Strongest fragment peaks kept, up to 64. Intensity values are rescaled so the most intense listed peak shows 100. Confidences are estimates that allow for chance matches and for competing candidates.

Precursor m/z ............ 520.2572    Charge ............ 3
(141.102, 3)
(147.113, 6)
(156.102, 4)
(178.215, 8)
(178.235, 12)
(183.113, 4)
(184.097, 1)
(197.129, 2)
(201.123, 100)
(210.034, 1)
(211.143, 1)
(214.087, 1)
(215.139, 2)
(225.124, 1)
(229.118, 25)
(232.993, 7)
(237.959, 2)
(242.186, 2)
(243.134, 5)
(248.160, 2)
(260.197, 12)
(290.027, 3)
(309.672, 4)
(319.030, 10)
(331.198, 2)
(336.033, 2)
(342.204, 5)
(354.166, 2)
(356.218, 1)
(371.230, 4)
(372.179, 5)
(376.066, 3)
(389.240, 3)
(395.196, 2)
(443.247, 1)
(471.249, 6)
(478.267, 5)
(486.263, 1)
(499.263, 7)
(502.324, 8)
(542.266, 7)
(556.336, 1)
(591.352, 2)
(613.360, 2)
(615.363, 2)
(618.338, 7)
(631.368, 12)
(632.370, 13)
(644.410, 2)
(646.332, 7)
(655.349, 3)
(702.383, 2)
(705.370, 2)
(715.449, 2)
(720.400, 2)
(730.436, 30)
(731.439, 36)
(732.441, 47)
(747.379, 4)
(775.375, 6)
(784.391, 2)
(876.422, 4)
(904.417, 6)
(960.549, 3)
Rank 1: LRDGGFEEIFM[+15.9949]TK, strong
Molecular formula: C69H107N17O22S; Calculated monoisotopic mass: 1557.7497 Da; Intensity explained: 15%; Backbone bonds with an ion: 8 of 12; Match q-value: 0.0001; Neutral mass: 1557.750 Da; Order not shown by the fragments: L1-G5
Interpreted peaks: {"y1": 147.113, "y2": 248.160, "y3-CH4SO": 331.198, "y3": 395.196, "y4-CH4SO": 478.267, "b5": 499.263, "y4": 542.266, "y5-CH4SO": 591.352, "a6": 618.338, "b6": 646.332, "y5": 655.349, "a7": 747.379, "b7": 775.375, "y6": 784.391, "a8": 876.422, "b8": 904.417}

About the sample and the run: The sample material stems from Arabidopsis thaliana. The sample: strain: Col-0; method: IP-MS, 140 min gradient, Orbitrap. Cleaved with trypsin. MS/MS fragmentation: HCD.